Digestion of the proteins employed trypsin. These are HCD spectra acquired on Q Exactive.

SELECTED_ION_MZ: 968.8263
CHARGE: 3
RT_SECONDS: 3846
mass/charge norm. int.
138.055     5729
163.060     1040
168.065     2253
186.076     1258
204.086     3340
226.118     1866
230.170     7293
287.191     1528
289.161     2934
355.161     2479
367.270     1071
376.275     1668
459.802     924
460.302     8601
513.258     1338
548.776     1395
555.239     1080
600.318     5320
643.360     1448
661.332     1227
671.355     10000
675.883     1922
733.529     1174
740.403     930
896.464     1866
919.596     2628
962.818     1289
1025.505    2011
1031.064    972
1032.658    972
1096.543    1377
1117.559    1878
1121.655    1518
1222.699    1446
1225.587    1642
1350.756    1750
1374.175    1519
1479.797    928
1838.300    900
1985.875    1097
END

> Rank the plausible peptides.
(+229.16)-GPSEAPQEAEAEEGATSDGEK(+229.16)K(+229.16)
Reliability: 0.99

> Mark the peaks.
376.275 (y1+) | 733.529 (y2+) | 367.270 (y2++) | 919.596 (y4+) | 460.302 (y4++) | 1121.655 (y6+) | 1222.699 (y7+) | 1350.756 (y9+) | 675.883 (y9++) | 1479.797 (y10+) | 740.403 (y10++) | 1117.559 (y17++) | 287.191 (b1+) | 600.318 (b4+) | 671.355 (b5+) | 896.464 (b7+) | 1025.505 (b8+) | 1096.543 (b9+) | 1225.587 (b10+) | 1985.875 (b18+) | 643.360 (a5+) | 962.818 (p-H2O+++) | 226.118 (int. PQ) | 355.161 (int. PQE) | 555.239 (int. PQEAE) | 230.170 (tag ion)

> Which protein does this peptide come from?
A-kinase anchor protein 12 (Akap12, Q9WTQ5), residues 568 to 589.

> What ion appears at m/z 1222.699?
The annotation at m/z 1222.699 is y7+, which stands for the last 7 residues (TSDGEKK), charge 1+.